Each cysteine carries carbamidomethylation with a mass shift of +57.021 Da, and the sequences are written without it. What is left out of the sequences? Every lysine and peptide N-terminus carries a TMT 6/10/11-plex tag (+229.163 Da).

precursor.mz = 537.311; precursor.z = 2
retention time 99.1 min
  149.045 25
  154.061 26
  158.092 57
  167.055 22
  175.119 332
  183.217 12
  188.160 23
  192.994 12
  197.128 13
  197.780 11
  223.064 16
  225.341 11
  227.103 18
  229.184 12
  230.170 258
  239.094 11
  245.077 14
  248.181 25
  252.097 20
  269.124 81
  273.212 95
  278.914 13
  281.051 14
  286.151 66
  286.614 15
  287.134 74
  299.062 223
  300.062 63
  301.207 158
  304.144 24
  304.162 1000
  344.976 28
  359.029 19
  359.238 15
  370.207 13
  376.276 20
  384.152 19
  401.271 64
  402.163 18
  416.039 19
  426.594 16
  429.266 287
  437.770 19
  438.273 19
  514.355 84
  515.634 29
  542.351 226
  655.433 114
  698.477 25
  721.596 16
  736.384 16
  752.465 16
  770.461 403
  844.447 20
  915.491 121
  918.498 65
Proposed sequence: AQLIDER (probable, 90%); or AQILDER (outside chance, 5%)
PTMs: only the fixed ones
Elemental formula: C43[13C]4H81N12[15N]O15
Theoretical neutral mass: 1072.6080 Da
Explained intensity: 73%
Backbone bonds with an ion: 6 of 6
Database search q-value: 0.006
Neutral mass: 1072.607 Da
Stretches of unproven order: none
Fragment matches for the first candidate:
175.12	y1
304.16	y2
301.21	b1
429.27	b2
542.35	b3
655.43	b4
770.46	b5
158.09	y1-NH3
286.15	y2-H2O
287.13	y2-NH3
402.16	y3-NH3
273.21	a1
401.27	a2
514.36	a3
245.08	int. DE
230.17	cleaved tag

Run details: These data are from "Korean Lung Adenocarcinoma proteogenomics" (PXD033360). Taxon: Homo sapiens. Sample conditions: material: lung tissue; clinical group: never-smoker lung adenocarcinoma without EGFR or ALK alteration; extract: tryptic peptides, high-pH reversed-phase fraction, global proteome; fraction: 3. The enzyme used for digestion was trypsin. Instrument: Q Exactive, HCD.